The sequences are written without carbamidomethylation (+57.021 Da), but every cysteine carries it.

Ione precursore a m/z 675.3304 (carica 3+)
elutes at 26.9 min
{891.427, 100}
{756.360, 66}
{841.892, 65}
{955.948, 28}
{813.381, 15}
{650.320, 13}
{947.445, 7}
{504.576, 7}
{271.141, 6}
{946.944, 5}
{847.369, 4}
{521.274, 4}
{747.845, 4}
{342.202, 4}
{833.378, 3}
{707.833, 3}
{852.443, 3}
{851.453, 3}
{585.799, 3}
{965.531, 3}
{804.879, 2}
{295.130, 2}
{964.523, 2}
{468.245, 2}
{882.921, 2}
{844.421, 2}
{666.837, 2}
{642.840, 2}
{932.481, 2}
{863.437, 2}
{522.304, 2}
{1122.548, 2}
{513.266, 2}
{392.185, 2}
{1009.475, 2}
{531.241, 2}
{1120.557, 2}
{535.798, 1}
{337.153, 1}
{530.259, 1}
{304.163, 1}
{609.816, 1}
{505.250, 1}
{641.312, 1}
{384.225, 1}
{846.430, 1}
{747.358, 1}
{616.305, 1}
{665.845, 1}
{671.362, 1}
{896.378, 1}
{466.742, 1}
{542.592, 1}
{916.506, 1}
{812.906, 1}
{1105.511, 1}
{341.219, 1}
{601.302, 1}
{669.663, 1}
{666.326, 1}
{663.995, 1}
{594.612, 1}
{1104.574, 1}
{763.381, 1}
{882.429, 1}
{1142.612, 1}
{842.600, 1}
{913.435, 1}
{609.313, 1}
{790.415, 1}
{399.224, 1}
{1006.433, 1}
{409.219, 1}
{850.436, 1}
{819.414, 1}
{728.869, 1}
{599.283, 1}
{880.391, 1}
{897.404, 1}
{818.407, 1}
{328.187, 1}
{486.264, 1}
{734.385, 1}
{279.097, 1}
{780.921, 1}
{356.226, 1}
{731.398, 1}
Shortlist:
#1 IEVGNPDEEAYREIFSR - 99%
Mods: none
Formula: C88H134N24O31
Error: +2.3 ppm
Bond coverage: 11 of 16
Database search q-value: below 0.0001
Protein: ATPase AAA-type core domain-containing protein (MXAN_2986, Q1D828)
Position in protein: 360-376
Protein's organism: Myxococcus xanthus
Precursor neutral mass: 2022.969 Da
Matched peaks: 891.427 y15++ | 756.360 y12++ | 841.892 y14++ | 955.948 y16++ | 813.381 y13++ | 650.320 y10++ | 947.445 y16-H2O++ M+1 | 271.141 VGN internal | 946.944 y16-H2O++ | 521.274 y8++ | 747.845 y12-NH3++ | 342.202 b3 | 833.378 y14-NH3++ | 707.833 y11++ | 585.799 y9++ | 882.921 y15-NH3++ | 522.304 y4 | 513.266 b5 | 641.312 y10-H2O++ | 747.358 y12-H2O++ | 882.429 y15-H2O++ | 790.415 y6-NH3 | 399.224 b4 | 409.219 y3

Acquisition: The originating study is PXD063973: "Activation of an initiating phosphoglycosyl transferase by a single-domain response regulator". The analysed material came from Myxococcus xanthus DK 1622. Enzymatic digestion was performed using trypsin. Note that the data were acquired on Orbitrap Exploris 480 with HCD fragmentation.